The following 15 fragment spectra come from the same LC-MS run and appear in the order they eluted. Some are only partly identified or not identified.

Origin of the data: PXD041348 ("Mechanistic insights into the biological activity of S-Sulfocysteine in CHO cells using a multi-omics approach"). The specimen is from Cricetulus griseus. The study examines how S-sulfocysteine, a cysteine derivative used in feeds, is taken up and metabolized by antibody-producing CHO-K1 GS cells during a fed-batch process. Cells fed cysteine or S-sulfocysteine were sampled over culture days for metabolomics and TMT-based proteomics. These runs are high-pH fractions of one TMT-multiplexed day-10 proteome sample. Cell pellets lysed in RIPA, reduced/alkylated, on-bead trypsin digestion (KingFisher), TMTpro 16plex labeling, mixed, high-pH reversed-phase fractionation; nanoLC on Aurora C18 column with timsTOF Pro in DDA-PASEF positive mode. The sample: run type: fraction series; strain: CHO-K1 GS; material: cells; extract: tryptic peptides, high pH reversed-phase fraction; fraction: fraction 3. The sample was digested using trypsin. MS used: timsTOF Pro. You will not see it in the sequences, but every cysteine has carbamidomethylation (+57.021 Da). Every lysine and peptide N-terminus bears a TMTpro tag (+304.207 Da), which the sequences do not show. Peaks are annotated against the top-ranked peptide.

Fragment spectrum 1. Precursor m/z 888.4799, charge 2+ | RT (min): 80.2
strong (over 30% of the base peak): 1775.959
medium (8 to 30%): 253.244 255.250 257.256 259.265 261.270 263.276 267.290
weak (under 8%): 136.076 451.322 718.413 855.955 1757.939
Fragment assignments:
136.08 imm(Y)
451.32 y1
718.41 b4
1775.96 parent
Ranked matches:
1. NGIECGGAYVK (0.60)

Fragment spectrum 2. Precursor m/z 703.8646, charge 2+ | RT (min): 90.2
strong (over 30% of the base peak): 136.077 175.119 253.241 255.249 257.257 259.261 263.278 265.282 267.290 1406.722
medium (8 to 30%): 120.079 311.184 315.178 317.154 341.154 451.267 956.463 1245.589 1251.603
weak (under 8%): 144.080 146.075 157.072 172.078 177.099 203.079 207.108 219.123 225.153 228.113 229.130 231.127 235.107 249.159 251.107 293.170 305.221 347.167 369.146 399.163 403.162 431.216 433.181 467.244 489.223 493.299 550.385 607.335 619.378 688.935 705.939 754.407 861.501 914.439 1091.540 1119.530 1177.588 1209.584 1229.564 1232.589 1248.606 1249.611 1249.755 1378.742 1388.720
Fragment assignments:
120.08 imm(F)
136.08 imm(Y)
175.12 y1
451.27 y3
493.30 b2
607.34 b3
754.41 b4
914.44 y7
956.46 b6
1091.54 a7
1119.53 b7
1406.72 parent
Ranked matches:
1. TSNFSDYIR (0.60)

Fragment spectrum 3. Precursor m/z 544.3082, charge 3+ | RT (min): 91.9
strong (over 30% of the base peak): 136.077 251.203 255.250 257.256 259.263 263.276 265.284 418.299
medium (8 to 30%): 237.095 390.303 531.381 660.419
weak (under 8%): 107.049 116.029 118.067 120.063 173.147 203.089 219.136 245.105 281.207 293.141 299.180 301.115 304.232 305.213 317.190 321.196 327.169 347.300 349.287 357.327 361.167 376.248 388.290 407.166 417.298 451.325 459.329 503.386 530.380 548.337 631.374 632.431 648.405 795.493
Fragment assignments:
136.08 imm(Y)
305.21 cleaved tag
390.30 a1
418.30 b1
451.33 y1
503.39 a2
531.38 b2
631.37 y3-NH3
632.43 a3
648.41 y3
660.42 b3
Ranked matches:
1. LIEYCQS[Dehydrated]K (0.40)

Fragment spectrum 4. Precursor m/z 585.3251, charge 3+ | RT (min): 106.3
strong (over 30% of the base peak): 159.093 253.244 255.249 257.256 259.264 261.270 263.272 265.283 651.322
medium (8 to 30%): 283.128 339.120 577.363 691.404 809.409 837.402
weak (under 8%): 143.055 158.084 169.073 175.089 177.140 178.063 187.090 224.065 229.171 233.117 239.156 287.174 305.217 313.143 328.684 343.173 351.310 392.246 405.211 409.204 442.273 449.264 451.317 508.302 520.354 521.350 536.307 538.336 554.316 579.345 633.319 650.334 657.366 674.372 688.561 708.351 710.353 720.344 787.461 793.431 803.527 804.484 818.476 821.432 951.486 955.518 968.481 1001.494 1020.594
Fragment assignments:
159.09 imm(W)
392.25 b1
449.26 b2
451.32 y1
508.30 a3
577.36 y3
633.32 b4-H2O
651.32 b4
674.37 y4-NH3
691.40 y4
787.46 y5-NH3
804.48 y5
809.41 a5
837.40 b5
Ranked matches:
1. SGSDWILNGS[Dehydrated]K (0.85)
Modified residues: dehydration on S10 | Elemental formula: C66[13C]14H126N16[15N]4O23 | Theoretical neutral mass: 1752.9656 Da

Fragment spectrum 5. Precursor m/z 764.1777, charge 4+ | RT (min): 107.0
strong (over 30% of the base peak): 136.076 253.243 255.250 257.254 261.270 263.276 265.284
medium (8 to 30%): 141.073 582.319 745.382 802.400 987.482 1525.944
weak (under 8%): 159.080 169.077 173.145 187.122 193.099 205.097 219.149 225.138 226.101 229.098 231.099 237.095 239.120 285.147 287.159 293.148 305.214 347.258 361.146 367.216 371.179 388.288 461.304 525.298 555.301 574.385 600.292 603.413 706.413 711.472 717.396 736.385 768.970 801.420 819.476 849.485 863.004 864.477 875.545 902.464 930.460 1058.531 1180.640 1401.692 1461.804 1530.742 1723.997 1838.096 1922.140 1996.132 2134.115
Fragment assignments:
136.08 imm(Y)
305.21 cleaved tag
525.30 b2
582.32 b3
603.41 y3-H2O
745.38 b4
768.97 y9++
802.40 b5
819.48 y10++
863.00 y11++
902.46 a6
930.46 b6
987.48 b7
1058.53 b8
1838.10 y12
1996.13 y14
Ranked matches:
1. GYGYGQGAGTLSTDKGES[Dehydrated]LGIK (0.25)
2. GYGYGQGAGTLSTD[Dehydrated]KGESLGIK (0.20)
3. GYGYGQGAGTLSTDKGE[Dehydrated]SLGIK (0.15)
4. GYGYGQGAGTLST[Dehydrated]DKGESLGIK (0.10)
The site of the modification is ambiguous.

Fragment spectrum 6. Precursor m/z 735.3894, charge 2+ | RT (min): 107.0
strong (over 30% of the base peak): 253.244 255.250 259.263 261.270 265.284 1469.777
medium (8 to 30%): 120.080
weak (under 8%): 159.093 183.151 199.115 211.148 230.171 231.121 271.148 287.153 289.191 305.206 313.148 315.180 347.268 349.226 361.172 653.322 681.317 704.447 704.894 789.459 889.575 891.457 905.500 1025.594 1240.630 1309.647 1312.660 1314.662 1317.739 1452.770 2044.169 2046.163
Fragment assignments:
120.08 imm(F)
653.32 a3
681.32 b3
789.46 y7
891.46 b5
1469.78 parent
Ranked matches:
1. SCEPLASVFR (0.35)

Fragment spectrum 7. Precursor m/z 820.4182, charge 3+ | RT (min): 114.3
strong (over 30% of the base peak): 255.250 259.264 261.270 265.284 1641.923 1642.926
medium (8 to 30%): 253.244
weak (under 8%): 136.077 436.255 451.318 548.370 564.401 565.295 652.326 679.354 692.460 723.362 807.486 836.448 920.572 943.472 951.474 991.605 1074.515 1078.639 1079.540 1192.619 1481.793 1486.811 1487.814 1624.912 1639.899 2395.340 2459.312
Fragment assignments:
136.08 imm(Y)
451.32 y1
548.37 y2
679.35 b4
943.47 b6
1074.52 b7
Ranked matches:
1. TASDYTMYPFSTQNPK (0.85)
Modified residues: only the fixed ones | Elemental formula: C98[13C]14H169N21[15N]4O34S | Theoretical neutral mass: 2458.2336 Da

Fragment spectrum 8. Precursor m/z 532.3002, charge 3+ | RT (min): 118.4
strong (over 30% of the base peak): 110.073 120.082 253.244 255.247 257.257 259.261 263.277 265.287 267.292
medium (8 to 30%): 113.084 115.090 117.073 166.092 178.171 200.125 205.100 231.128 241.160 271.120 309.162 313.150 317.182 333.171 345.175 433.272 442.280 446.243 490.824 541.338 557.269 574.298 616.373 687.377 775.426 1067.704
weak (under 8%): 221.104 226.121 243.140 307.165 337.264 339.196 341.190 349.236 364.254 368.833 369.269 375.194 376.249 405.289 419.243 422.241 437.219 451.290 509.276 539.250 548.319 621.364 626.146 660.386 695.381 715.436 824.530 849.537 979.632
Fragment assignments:
120.08 imm(F)
375.19 y3
433.27 b1
446.24 y4
557.27 y5-NH3
574.30 y5
616.37 b3-NH3
687.38 y6
Ranked matches:
1. QISQFLQAAER (0.70)

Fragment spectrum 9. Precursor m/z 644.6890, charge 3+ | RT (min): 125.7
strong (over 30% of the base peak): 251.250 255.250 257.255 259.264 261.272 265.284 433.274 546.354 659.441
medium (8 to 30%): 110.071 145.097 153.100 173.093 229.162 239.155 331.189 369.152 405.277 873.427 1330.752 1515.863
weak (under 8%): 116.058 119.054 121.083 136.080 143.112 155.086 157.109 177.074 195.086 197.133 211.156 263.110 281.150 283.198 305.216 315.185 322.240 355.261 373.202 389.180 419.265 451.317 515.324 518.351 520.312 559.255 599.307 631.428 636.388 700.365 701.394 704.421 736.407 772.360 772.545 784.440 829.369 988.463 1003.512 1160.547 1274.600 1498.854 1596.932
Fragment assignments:
305.22 cleaved tag
389.18 y3
405.28 a1
433.27 b1
546.35 b2
659.44 b3
873.43 y7
988.46 y8
1160.55 y10
1330.75 b9
Ranked matches:
1. QLLLTADDRVNPCI (0.99)
Modified residues: only the fixed ones | Elemental formula: C77[13C]7H143N21[15N]2O26S | Theoretical neutral mass: 1931.0471 Da

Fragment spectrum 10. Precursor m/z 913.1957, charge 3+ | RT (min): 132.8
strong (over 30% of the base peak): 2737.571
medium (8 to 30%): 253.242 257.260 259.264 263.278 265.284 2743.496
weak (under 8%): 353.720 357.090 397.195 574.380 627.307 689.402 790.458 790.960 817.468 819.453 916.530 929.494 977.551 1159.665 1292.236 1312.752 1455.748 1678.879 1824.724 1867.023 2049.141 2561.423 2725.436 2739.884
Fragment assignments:
574.38 b3
627.31 y5
689.40 b4
790.46 y12++
790.96 y12++ isotope
817.47 b5
1312.75 y9
2049.14 y16
2737.57 parent
Ranked matches:
1. GLVDQLVEPLGPGVKPPEER (0.90)
Modified residues: only the fixed ones | Elemental formula: C111[13C]14H207N27[15N]4O36 | Theoretical neutral mass: 2736.5671 Da

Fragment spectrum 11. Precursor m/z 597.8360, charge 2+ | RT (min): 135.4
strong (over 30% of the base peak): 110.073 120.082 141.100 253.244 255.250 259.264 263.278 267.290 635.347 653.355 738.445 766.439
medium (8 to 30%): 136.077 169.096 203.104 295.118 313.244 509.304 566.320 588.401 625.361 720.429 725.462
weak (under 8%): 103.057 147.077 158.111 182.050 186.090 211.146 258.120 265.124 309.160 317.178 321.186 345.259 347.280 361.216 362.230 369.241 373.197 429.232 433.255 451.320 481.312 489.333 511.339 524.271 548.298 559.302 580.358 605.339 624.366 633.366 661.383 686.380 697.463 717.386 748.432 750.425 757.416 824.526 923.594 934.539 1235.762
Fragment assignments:
120.08 imm(F)
362.23 b1
429.23 y4
481.31 a2
509.30 b2
566.32 b3
625.36 a4
635.35 b4-H2O
653.36 b4
686.38 y7
738.45 a5
748.43 b5-H2O
766.44 b5
934.54 b7
Ranked matches:
1. GFGSLPALE (0.98)
Modified residues: only the fixed ones | Elemental formula: C49[13C]7H88N10[15N]2O16 | Theoretical neutral mass: 1193.6617 Da

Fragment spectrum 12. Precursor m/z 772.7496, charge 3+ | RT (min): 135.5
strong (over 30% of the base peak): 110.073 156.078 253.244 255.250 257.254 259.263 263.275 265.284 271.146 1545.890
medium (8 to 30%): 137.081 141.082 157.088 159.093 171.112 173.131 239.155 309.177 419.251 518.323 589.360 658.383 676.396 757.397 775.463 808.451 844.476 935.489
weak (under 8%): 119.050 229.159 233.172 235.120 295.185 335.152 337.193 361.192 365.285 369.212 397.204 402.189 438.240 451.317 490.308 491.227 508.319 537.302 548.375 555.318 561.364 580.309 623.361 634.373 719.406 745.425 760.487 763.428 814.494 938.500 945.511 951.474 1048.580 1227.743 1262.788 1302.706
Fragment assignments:
110.07 imm(H)
156.08 y1
235.12 y2-H2O
419.25 b1
518.32 b2
561.36 a3
589.36 b3
658.38 b4-H2O
676.40 b4
775.46 b5
935.49 b6
1048.58 b7
Ranked matches:
1. NVASVCLQIGYPTVASVPH (0.80)

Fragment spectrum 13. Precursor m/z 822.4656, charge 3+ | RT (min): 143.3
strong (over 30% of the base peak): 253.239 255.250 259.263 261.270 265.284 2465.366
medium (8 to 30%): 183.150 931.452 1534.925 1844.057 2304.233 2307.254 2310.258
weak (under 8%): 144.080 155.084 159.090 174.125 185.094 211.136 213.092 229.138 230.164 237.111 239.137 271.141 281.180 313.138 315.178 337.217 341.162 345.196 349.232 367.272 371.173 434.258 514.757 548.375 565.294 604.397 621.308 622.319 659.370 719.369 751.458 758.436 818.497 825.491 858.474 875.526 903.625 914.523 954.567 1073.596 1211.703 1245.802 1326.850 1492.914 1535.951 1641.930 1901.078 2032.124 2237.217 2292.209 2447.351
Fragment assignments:
434.26 b1
565.29 b2
622.32 b3
719.37 b4
931.45 b6
954.57 y5
1211.70 y8
1534.93 y11
1844.06 y14
1901.08 y15
2032.12 y16
2465.37 parent
Ranked matches:
1. EMGPPDPILGVTEAFKR (0.90)
Modified residues: only the fixed ones | Elemental formula: C99[13C]14H183N23[15N]4O31S | Theoretical neutral mass: 2464.3645 Da

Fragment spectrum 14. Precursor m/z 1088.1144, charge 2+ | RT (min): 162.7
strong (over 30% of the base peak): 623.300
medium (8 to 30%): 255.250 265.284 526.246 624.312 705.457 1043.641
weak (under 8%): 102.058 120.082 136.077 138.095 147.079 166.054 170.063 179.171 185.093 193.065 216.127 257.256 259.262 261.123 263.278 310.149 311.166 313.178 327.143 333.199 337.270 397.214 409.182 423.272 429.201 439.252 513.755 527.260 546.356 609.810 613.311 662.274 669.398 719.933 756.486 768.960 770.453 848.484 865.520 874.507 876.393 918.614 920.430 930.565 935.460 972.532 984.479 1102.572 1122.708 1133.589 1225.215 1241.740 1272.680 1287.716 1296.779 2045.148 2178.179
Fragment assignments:
185.09 internal PS
429.20 y4
526.25 y5
623.30 y6
705.46 b4
930.57 b6
1043.64 b7
1241.74 b9
Ranked matches:
1. LSSLPQIPTPTLPPPPSE (0.75)

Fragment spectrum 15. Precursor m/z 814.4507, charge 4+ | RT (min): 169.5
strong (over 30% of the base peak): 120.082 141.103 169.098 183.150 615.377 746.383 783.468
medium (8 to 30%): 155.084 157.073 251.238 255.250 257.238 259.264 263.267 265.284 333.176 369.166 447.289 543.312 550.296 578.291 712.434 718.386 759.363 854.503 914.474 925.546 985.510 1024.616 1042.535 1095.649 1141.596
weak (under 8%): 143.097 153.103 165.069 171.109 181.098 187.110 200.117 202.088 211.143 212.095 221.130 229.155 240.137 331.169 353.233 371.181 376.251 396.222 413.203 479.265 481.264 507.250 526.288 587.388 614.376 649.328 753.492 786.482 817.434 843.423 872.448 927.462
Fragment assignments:
120.08 imm(F)
333.18 y3
376.25 b1
396.22 internal PAAGV
447.29 b2
526.29 y5-NH3
543.31 y5
615.38 b4
712.43 b5
783.47 b6
854.50 b7
925.55 b8
1024.62 b9
1095.65 b10
Ranked matches:
1. AAPAPAAAVAPPGPSAAPAPAAGVFTDIPISNI (0.90)
Modified residues: only the fixed ones | Elemental formula: C143[13C]7H237N35[15N]2O43 | Theoretical neutral mass: 3253.7672 Da